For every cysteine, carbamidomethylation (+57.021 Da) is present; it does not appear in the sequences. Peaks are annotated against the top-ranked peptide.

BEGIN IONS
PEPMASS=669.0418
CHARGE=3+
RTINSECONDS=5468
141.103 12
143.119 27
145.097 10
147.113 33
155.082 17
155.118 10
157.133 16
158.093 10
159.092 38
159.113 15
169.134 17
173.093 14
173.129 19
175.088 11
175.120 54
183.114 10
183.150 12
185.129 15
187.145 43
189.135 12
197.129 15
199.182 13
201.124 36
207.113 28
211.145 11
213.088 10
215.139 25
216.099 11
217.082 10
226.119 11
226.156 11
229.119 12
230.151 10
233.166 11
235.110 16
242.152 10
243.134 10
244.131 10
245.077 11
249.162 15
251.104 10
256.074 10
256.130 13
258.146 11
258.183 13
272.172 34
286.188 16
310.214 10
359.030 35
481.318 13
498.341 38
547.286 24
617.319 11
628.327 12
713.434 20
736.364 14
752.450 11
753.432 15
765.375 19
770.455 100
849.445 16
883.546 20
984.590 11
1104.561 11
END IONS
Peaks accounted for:
y1 +R[+14.0157] 189.135
y4 +PLV 498.341
y6 +NT 713.434
y7 +G 770.455
y8 +I 883.546
y9 +T 984.590
b2 +TK 230.151
b6 736.364
b7 +I 849.445
y4-NH3 481.318
y7-H2O 752.450
y7-NH3 753.432
b10-H2O 1104.561
internal-PLV 310.214
Sequence: TKIYDDITATIGNTPLVR[+14.0157] (65%)

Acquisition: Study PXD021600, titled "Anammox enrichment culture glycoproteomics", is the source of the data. Species in the dataset: Candidatus Kuenenia stuttgartensis and Candidatus Brocadia sapporoensis. Experimental condition: material: enrichment culture biomass. Digestion: trypsin. The measurements used Q Exactive as the mass spectrometer and HCD for fragmentation.